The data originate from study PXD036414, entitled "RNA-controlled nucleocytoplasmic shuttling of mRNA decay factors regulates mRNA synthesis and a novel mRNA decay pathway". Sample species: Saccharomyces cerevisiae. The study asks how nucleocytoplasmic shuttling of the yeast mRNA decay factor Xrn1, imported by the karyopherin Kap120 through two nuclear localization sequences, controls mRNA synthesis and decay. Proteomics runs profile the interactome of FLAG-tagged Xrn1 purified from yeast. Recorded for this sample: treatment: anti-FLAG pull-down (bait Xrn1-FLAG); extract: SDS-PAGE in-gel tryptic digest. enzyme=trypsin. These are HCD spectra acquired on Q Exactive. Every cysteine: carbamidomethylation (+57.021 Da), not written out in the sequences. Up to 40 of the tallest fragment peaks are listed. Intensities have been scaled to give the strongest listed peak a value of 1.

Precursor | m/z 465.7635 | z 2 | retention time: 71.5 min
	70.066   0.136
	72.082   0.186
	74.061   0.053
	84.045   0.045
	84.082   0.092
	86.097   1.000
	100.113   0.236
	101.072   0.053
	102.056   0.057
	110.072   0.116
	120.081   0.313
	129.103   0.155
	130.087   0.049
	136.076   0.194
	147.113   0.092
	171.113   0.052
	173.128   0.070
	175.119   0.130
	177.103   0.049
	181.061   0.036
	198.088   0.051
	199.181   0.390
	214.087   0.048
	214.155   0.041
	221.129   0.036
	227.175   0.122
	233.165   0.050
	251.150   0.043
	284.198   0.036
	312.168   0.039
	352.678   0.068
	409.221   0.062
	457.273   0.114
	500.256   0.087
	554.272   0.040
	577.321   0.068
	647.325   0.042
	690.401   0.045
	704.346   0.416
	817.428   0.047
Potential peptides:
#1 LLGFTSHR (98%)
Modifications: none
Calculated monoisotopic mass: 929.5083 Da
Mass error: +4.5 ppm
Intensity explained: 59%
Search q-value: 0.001
Residues the ladder does not order: T5-H7
What each peak is: 86.097 L/I immonium, 704.346 y6, 199.181 a2, 120.081 F immonium, 175.119 y1, 227.175 b2, 110.072 H immonium, 500.256 y4, 352.678 y6(2+), 409.221 y7(2+), 74.061 T immonium, 171.113 internal LG, 817.428 y7, 647.325 y5, 284.198 b3